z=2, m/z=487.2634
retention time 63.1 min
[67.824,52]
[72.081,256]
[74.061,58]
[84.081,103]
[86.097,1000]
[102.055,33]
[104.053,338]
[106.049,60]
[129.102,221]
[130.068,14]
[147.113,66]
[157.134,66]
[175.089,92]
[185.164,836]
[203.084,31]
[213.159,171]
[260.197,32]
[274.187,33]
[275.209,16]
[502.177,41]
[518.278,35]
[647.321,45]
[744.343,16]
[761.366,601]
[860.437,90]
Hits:
  LVNEEELK | very strong, 99%
Modified residues: none | Formula: C42H72N10O16 | Theoretical neutral mass: 972.5128 Da | Intensity explained: 82% | Source protein: ATP-dependent protease ATPase subunit HslU (hslU, Q88D27) | Position in protein: 233-240 | Protein's organism: Pseudomonas putida | Observed mass: 972.512 Da
Assignments: immonium V (72.081); immonium K-NH3 (84.081); immonium L/I (86.097); immonium E (102.055); y1-H2O (129.102); y1 (147.113); a2 (185.164); b2 (213.159); y2 (260.197); internal NEEE (502.177); y4 (518.278); y5 (647.321); y6-NH3 (744.343); y6 (761.366); y7 (860.437)

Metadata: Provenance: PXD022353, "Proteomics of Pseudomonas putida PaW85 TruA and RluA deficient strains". The sample is from Pseudomonas putida KT2440. Recorded for this sample: strain: PaW85 (KT2440 isogenic); material: whole cells; genotype: wild type; medium: M9 glucose + casamino acids; time: mid-log phase. Digestion of the proteins employed trypsin. Instrument = LTQ Orbitrap XL.